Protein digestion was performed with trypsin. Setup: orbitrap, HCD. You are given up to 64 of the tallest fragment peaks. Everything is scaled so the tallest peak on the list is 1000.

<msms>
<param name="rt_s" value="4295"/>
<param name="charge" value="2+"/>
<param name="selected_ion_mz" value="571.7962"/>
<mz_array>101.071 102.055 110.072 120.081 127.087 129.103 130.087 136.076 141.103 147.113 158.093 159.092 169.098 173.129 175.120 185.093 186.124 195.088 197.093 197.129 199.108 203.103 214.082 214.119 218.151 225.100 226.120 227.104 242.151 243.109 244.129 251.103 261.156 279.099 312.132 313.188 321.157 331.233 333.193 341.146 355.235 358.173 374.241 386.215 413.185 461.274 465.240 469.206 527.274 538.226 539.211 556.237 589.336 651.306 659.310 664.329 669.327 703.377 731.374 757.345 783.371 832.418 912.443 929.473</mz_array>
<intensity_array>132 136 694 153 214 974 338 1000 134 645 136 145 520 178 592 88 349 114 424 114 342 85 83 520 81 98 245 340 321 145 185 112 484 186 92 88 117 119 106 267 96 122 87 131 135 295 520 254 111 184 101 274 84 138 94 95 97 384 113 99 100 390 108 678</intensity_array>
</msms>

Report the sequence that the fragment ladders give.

The 2+ precursor ion, m/z 571.7962, has neutral mass 1141.578 Da.

y ladder (C-terminus first), start = water + proton (19.018):
y1 147.113: +128.095 = K
y2 261.156: +114.043 = N
y3 374.241: +113.085 = L/I
y4 461.274: +87.033 = S
y5 589.336: +128.062 = Q
y6 703.377: +114.041 = N
y7 832.418: +129.041 = E
y8 929.473: +97.055 = P
The whole peptide (MH+) lies 213.11 above the last y ion, matching a gap consistent with G + R, or N + V

Sequence with mass gaps: <gap 213.11>PENQSLNK. L is written for L/I.

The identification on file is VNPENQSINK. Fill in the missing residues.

213.11 Da is VN, whose residues add up to 213.111.
Its calculated mass is 1141.573 Da, and the precursor gives 1141.578.

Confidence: 99%
Fragment ions: y1-H2O = 129.103, y8 = 929.473, y1 = 147.113, y8^2 = 465.240, b2 = 214.119, y2 = 261.156, b2-NH3 = 197.093, y7 = 832.418, y6 = 703.377, a2 = 186.124, y1-NH3 = 130.087, y4 = 461.274, int PENQS = 556.237, int NPE = 341.146, int PENQ = 469.206, y2-NH3 = 244.129, E immonium = 102.055, Q immonium = 101.071, y8-NH3 = 912.443, int PENQSI = 669.327, y3 = 374.241, y5 = 589.336